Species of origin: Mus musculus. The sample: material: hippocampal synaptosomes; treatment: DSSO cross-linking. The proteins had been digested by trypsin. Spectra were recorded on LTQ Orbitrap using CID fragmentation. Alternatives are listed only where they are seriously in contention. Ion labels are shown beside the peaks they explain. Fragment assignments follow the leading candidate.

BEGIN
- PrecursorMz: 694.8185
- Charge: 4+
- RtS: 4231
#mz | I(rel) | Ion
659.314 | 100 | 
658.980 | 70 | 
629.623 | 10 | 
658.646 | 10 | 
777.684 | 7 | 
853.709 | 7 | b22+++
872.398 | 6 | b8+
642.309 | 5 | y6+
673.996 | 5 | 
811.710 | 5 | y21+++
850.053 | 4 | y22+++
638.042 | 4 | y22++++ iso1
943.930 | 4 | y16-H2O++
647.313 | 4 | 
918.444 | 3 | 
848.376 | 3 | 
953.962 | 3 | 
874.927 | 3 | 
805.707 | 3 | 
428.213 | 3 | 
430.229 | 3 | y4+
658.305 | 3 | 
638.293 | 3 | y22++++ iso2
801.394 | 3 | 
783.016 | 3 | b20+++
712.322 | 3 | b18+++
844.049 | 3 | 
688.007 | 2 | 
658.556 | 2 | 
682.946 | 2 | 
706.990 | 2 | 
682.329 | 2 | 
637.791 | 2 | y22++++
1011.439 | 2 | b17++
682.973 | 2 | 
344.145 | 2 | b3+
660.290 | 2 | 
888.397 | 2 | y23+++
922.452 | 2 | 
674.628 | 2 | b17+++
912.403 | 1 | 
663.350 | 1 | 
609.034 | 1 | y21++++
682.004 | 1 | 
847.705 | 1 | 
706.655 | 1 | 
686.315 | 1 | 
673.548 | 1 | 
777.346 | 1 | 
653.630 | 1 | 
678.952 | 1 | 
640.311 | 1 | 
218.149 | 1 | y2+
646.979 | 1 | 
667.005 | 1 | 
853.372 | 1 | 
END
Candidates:
- IDDPTDSKPEDW(+15.99)DKPEHIPDPDAK [outside chance, 15%]
- IDDPTDSKPEDWDKPEH(+15.99)IPDPDAK [outside chance, 5%]
- IDDPTDSKPEDWDKP(+15.99)EHIPDPDAK [outside chance, 5%]
- IDDPTDSKP(+15.99)EDWDKPEHIPDPDAK [outside chance, 5%]
The site of the modification is ambiguous.